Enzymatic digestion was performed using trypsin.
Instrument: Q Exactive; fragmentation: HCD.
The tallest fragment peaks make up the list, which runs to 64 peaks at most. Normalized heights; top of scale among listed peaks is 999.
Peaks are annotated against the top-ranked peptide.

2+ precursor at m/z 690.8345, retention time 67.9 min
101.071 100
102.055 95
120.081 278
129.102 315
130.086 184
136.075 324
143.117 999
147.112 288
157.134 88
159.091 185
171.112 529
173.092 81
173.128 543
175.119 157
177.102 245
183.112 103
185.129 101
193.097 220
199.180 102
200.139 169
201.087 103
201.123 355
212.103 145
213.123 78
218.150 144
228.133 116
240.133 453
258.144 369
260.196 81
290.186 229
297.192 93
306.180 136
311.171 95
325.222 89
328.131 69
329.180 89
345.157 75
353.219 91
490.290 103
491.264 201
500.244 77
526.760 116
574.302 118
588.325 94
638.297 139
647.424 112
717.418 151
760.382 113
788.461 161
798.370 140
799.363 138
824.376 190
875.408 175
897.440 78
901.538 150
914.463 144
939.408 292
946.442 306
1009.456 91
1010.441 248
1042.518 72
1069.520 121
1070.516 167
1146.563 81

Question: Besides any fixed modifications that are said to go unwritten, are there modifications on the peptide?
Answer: Yes, list deamidation on N6, oxidation on M8 and carbamidomethylation on C9.

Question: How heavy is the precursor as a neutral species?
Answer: Taking the proton mass 1.00728 off the m/z and then multiplying by 2 gives 1379.654 Da.

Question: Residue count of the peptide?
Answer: Residue count: 12.

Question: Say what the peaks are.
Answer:
* 147.112 = y1+ +K
* 218.150 = y2+ +A
* 491.264 = y4+ +C(+57.02)L
* 638.297 = y5+ +M(+15.99)
* 824.376 = y6+ +W
* 939.408 = y7+ +N(+0.98)
* 1010.441 = y8+ +A
* 171.112 = b2+ +GI
* 258.144 = b3+ +S
* 129.102 = y1-H2O+
* 130.086 = y1-NH3+
* 200.139 = y2-H2O+
* 201.123 = y2-NH3+
* 574.302 = y5-CH4SO+
* 760.382 = y6-CH4SO+
* 875.408 = y7-CH4SO+
* 946.442 = y8-CH4SO+
* 1146.563 = y10-CH4SO+
* 240.133 = b3-H2O+
* 353.219 = b4-H2O+
* 143.117 = a2+
* 345.157 = C(+57.02)LA internal
* 159.091 = immonium W

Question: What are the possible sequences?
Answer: GISLAN(+0.98)WM(+15.99)C(+57.02)LAK
Reliability: very strong, 99%
Runners-up: -